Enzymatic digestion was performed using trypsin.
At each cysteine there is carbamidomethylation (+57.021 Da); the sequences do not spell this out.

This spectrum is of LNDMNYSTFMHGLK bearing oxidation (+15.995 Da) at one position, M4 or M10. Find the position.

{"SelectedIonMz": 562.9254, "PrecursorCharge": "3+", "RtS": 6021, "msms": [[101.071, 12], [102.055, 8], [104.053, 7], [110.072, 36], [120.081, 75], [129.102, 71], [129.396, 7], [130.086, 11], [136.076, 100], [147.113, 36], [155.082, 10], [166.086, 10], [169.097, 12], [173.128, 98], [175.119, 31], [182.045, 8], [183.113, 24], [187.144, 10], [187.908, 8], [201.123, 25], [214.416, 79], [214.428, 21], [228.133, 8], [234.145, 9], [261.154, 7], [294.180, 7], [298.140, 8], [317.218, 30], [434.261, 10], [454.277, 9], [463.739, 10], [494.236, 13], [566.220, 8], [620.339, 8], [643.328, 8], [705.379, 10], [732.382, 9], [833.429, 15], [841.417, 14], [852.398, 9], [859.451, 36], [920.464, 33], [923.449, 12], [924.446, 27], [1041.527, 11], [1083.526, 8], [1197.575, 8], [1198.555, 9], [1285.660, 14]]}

On the basis of y(6)+ at 732.382, y(7)+ at 833.429 and y(8)+ at 920.464, the site that fits is M4, not M10. The site is M4, and the peptide is written LNDM(ox)NYSTFMHGLK.

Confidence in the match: secure, 99%
Labelled peaks: 147.113 y(1)+; 317.218 y(3)+; 454.277 y(4)+; 732.382 y(6)+; 833.429 y(7)+; 920.464 y(8)+; 1083.526 y(9)+; 1197.575 y(10)+; 228.133 b(2)+; 129.102 y(1)-H2O+; 130.086 y(1)-NH3+; 104.053 Imm-M; 110.072 Imm-H; 120.081 Imm-F; 136.076 Imm-Y